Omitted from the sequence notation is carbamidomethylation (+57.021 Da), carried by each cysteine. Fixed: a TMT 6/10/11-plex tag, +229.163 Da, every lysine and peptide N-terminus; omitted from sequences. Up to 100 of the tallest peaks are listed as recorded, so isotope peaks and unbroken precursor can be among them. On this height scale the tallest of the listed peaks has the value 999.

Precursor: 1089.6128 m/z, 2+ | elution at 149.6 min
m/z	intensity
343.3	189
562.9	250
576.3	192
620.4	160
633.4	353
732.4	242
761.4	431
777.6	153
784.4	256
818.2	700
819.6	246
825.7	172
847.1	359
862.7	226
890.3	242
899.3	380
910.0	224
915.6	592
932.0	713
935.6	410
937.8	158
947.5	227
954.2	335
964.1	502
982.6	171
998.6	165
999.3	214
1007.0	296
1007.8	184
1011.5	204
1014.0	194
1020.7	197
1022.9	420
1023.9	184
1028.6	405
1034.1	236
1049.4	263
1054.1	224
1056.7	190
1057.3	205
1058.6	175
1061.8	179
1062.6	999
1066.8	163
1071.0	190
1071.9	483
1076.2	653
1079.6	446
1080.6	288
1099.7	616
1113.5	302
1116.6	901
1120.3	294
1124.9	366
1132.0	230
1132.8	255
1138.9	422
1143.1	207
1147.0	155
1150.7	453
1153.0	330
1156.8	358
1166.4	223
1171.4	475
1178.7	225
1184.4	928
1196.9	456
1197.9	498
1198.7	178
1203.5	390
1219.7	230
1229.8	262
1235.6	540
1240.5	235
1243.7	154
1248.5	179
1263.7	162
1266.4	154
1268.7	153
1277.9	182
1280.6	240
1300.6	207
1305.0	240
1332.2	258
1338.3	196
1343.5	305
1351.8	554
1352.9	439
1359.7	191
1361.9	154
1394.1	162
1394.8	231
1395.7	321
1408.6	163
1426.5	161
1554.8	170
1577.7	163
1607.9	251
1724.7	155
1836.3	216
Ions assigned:
y7	819.6
y8	982.6
y9	1079.6
y10	1150.7
y11	1263.7
y12	1394.8
y14	1607.9
b1	343.3
b5	784.4
b6	915.6
b7	1028.6
b8	1099.7
b10	1359.7
b9-H2O	1178.7
Ranking:
1) IEVVNMLAPYAVFDIVR (confident)
Elemental formula: C99[13C]4H165N22[15N]O26S
Calculated monoisotopic mass: 2177.2121 Da
Explained intensity: 15%
Cleavages seen: 8 of 16
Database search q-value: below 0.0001
Source protein: Erlin-1 (ERLIN1, O75477)
Observed mass: 2177.211 Da
Order not fixed by the main ion series: E2-V3, V4-N5, A11-R17

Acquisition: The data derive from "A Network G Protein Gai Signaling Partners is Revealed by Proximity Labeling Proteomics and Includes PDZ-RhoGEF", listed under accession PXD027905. The sample is from Homo sapiens. Cleaved with trypsin. Spectra from Orbitrap Fusion, fragmentation method CID. Fragment tolerance: 0.5 m/z.